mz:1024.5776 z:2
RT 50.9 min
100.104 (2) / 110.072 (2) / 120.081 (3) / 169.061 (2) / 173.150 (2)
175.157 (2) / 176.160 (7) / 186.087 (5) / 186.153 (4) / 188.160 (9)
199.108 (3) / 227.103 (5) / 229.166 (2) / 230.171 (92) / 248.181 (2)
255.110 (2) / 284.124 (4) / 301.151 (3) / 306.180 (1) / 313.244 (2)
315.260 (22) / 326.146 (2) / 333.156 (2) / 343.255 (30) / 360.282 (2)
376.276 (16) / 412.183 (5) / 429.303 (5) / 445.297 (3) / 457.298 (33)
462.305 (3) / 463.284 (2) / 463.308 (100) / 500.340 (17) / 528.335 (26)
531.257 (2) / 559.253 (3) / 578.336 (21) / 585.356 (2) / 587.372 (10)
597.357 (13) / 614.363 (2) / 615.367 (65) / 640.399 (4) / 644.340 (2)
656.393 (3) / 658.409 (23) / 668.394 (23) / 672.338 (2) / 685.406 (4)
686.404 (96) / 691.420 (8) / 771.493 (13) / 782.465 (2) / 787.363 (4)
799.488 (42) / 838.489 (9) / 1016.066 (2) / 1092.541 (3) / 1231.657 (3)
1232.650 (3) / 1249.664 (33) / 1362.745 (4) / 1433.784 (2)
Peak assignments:
376.28	y1 +K(+229.16)
463.31	y2 +S
578.34	y3 +D
691.42	y4 +I
838.49	y5 +F
1249.66	y9
1362.75	y10 +I
1433.78	y11 +A
343.26	b1 +(+229.16)-L
457.30	b2 +N
528.34	b3 +A
615.37	b4 +S
686.40	b5 +A
799.49	b6 +I
445.30	y2-H2O
1231.66	y9-H2O
597.36	b4-H2O
668.39	b5-H2O
782.47	b6-NH3
315.26	a1
429.30	a2
500.34	a3
587.37	a4
658.41	a5
771.49	a6
1016.07	p-NH3^2
186.09	int. NA
199.11	int. PE-CO
227.10	int. PE
284.12	int. PEG
333.16	int. GQF
412.18	int. PEGQ
559.25	int. PEGQF
672.34	int. PEGQFI
120.08	immonium F
230.17	intact tag
First choice: (+229.16)-LNASAIPEGQFIDSK(+229.16) - 0.99
Precursor error: +2.5 ppm
Explained intensity: 90%
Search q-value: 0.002
Specificity: one end was not made by the enzyme
Order taken from the database: P7-Q10

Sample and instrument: Derived from Mus musculus. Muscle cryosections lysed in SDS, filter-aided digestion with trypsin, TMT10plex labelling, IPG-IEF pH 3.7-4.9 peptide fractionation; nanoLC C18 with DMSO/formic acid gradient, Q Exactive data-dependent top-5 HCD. Sample details: strain: C57BL/6 background; material: tibialis anterior muscle; health: mixed: healthy and Duchenne muscular dystrophy models; multiplexed genotypes: wild type, mdx, mdx52 (3 mice each); fraction: IEF fraction 43. Enzyme: trypsin. The instrument was Q Exactive, and the fragmentation method was HCD.